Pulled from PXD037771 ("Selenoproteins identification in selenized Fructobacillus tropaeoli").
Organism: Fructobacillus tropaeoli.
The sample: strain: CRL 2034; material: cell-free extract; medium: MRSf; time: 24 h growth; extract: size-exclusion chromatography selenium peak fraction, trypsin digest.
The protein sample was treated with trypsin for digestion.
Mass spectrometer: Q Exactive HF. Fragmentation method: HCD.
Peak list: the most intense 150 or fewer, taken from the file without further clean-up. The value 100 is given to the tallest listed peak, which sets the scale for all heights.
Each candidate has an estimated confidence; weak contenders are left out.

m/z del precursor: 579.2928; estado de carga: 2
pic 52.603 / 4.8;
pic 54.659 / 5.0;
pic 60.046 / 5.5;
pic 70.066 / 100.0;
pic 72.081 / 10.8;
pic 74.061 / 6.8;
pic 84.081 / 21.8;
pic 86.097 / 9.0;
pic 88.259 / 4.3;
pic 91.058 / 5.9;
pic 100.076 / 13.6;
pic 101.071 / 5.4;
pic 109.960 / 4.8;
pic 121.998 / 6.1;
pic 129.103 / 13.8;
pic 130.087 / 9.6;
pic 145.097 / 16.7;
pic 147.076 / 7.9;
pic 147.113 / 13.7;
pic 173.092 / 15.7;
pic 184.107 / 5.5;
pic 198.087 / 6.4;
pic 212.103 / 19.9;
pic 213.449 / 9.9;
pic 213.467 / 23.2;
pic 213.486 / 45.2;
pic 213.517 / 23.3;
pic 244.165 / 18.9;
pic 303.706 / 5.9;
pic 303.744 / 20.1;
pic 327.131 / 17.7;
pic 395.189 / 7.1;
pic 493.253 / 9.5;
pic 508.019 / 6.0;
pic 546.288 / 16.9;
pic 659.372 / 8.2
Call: ATPNDITSNPK (confident, 99%)
Formula: C48H80N14O19
Calculated monoisotopic mass: 1156.5724 Da
Precursor mass error: -1.2 ppm
Matched intensity: 59%
From protein: Lipoprotein (FTRO_0060640, A0A3F3HAB5)
Position in protein: 167-177
Organism: Fructobacillus tropaeoli
Precursor neutral mass: 1156.571 Da
Residues whose order the peaks leave open: A1-T2, P3-D5, T7-N9
Peaks accounted for: y1 147.113; y2 244.165; y5 546.288; y6 659.372; y9²⁺ 493.253; b2 173.092; y1-H2O 129.103; y1-NH3 130.087; a2 145.097; int(PN-CO) 184.107; int(PN) 212.103; int(PND) 327.131; imm(S) 60.046; imm(P) 70.066; imm(T) 74.061; imm(K-NH3) 84.081; imm(L/I) 86.097